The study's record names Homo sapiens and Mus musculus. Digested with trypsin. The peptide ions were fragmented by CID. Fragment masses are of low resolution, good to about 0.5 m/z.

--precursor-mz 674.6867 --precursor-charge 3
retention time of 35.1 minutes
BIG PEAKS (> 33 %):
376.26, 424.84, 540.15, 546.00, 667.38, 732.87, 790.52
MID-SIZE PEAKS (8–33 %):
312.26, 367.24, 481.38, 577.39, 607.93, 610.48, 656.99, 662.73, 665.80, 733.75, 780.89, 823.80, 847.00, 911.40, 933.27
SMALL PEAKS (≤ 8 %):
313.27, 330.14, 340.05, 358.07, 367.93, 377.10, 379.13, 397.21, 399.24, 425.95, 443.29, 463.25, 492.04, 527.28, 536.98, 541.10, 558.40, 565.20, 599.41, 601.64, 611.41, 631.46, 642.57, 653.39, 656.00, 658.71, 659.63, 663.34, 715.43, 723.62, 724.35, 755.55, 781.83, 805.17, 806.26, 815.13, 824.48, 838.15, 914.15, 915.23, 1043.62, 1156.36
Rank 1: EAELDMNEELDK[TMT6plex]K[TMT6plex] (0.99)
PTMs: a TMT 6/10/11-plex tag on K12 and a TMT 6/10/11-plex tag on K13
Chemical formula: C80[13C]8H146N18[15N]2O31S
Calculated mass: 2021.0393 Da
Bond coverage: 11 of 12
Protein's organism: Mus musculus
Precursor neutral mass: 2021.038 Da
Order taken from the database: E1-A2
Marked peaks: 376.26 = y1, 367.24 = y2(2+), 424.84 = y3(2+), 481.38 = y4(2+), 546.00 = y5(2+), 610.48 = y6(2+), 667.38 = y7(2+), 732.87 = y8(2+), 790.52 = y9(2+), 847.00 = y10(2+), 911.40 = y11(2+), 330.14 = b3, 443.29 = b4, 558.40 = b5, 823.80 = b12(2+), 312.26 = b3-H2O, 540.15 = b5-H2O, 377.10 = y1+i, 541.10 = b5-H2O+i